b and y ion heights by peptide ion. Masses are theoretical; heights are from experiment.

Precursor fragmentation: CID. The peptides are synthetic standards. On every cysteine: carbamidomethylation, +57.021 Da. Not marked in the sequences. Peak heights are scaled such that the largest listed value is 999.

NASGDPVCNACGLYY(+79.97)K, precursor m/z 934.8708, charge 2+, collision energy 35
273.119 20 b3
330.141 10 b4
390.142 220 y2
445.168 270 b5
534.715 70 y8 2+
542.221 70 b6
553.206 500 y3
641.289 240 b7
664.264 40 y10 2+
666.290 80 y4
712.791 629 y11 2+
723.311 290 y5
770.304 360 y12 2+
798.815 240 y13 2+
801.320 200 b8
842.331 480 y14 2+
877.849 260 y15 2+
883.342 330 y6
915.362 160 b9
954.379 230 y7
986.400 140 b10
1068.422 280 y8
1146.430 130 b11
1203.452 50 b12
1228.453 350 y9
1316.536 170 b13
1327.521 70 y10
1424.574 999 y11
1479.599 140 b14
1539.601 30 y12
1596.622 140 y13
1683.654 30 y14
1722.629 80 b15

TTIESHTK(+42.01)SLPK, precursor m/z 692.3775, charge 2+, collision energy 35
203.103 20 b2
244.166 400 y2
316.187 30 b3
357.250 110 y3
358.221 20 y6 2+
426.751 110 y7 2+
444.282 170 y4
445.229 140 b4
470.267 170 y8 2+
514.256 50 b9 2+
532.261 30 b5
534.788 200 y9 2+
570.798 20 b10 2+
591.330 999 y10 2+
614.387 290 y5
619.325 60 b11 2+
641.854 230 y11 2+
669.320 150 b6
715.435 440 y6
770.368 130 b7
852.494 500 y7
939.526 939 y8
940.473 430 b8
1027.505 170 b9
1068.568 599 y9
1140.589 539 b10
1181.652 170 y10
1237.642 30 b11

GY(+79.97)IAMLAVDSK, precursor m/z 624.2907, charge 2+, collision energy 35
234.145 140 y2
260.142 20 y5 2+
301.058 370 b2
316.684 20 y6 2+
349.172 390 y3
414.142 430 b3
417.723 20 y8 2+
448.240 430 y4
474.265 30 y9 2+
485.180 500 b4
519.277 999 y5
595.780 390 y10 2+
616.220 839 b5
632.361 699 y6
729.304 729 b6
763.402 709 y7
800.341 410 b7
834.439 749 y8
899.410 480 b8
947.523 260 y9
1014.437 140 b9
1101.469 90 b10

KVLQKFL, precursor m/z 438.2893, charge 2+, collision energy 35
132.102 40 y1
228.171 120 b2
279.170 609 y2
299.208 30 b5 2+
324.708 80 y5 2+
341.255 200 b3
372.742 979 b6 2+
374.242 40 y6 2+
407.265 490 y3
469.313 160 b4
535.324 190 y4
597.408 779 b5
648.408 999 y5
744.477 120 b6
747.476 709 y6